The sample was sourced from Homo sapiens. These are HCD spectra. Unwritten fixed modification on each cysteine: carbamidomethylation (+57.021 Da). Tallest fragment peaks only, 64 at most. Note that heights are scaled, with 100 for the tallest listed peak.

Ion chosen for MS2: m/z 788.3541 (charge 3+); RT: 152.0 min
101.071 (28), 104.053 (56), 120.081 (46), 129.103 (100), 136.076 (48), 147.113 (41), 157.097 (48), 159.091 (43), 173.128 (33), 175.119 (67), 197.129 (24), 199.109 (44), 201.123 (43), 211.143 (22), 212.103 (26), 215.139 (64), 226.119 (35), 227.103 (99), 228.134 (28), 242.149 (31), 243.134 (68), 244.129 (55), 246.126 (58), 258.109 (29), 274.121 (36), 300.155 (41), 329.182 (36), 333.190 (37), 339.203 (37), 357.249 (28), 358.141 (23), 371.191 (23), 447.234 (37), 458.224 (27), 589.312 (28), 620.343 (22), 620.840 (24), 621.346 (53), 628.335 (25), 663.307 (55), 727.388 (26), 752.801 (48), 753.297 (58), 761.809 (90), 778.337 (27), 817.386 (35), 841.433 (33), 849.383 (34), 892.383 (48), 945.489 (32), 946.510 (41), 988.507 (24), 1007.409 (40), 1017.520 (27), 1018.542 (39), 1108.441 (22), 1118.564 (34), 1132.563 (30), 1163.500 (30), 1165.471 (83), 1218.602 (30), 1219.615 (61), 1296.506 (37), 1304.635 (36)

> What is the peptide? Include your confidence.
GVSLQELNPEMGTDNDSENWK [0.99]

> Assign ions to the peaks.
y1 147.113, y2 333.190, y3 447.234, y5 663.307, y6 778.337, y7 892.383, y8 1007.409, y9 1108.441, y10 1165.471, y11 1296.506, y13²⁺ 761.809, b2 157.097, b3 244.129, b7 727.388, b8 841.433, y13-H2O²⁺ 752.801, y13-NH3²⁺ 753.297, b3-H2O 226.119, b4-H2O 339.203, a2 129.103, int(SL-CO) 173.128, int(PE-CO) 199.109, int(SL) 201.123, int(NP) 212.103, int(EL-CO) 215.139, int(PE) 227.103, int(LN) 228.134, int(LQ) 242.149, int(EL) 243.134, int(QE) 258.109, int(SLQ) 329.182, int(PEM) 358.141, int(LQE) 371.191, int(SLQE) 458.224, Imm-Q 101.071, Imm-M 104.053, Imm-W 159.091

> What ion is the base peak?
The peak at m/z 129.103 is the ion a2, which here means the first 2 residues (GV), charge 1+, minus CO.

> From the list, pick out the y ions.
y1, y2, y3, y5, y6, y7, y8, y9, y10, y11 and y13.